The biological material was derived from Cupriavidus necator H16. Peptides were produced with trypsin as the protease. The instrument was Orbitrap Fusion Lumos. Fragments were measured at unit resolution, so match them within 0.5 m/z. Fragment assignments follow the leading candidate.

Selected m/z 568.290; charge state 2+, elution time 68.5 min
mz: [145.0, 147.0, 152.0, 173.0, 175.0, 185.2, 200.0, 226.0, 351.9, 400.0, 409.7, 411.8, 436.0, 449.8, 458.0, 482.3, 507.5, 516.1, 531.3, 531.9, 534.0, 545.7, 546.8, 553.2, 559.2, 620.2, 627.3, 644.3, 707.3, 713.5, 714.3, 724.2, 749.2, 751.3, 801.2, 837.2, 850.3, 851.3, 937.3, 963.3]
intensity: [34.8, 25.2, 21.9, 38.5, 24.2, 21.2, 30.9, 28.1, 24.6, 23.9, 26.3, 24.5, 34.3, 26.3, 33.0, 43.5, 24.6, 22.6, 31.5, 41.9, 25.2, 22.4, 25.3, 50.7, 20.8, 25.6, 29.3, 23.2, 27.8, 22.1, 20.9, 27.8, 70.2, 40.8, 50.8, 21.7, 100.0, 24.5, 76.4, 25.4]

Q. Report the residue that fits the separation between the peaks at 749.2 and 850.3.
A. The two peaks differ by 101.1; this matches threonine (T), residue mass 101.0.

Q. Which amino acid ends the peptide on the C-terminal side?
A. That is arginine (R).

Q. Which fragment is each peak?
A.
* 145.0 = a2
* 173.0 = b2
* 175.0 = y1
* 482.3 = y8²⁺
* 516.1 = b5
* 559.2 = precursor-H2O²⁺
* 620.2 = y5
* 749.2 = y6
* 850.3 = y7
* 851.3 = y7 M+1
* 963.3 = y8

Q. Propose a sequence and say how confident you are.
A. TALTEFSNPR [99%]

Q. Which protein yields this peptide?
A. DNA gyrase subunit A (gyrA, Q0KDI5), residues 665 to 674.

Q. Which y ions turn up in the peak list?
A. y1, y5, y6, y7 and y8.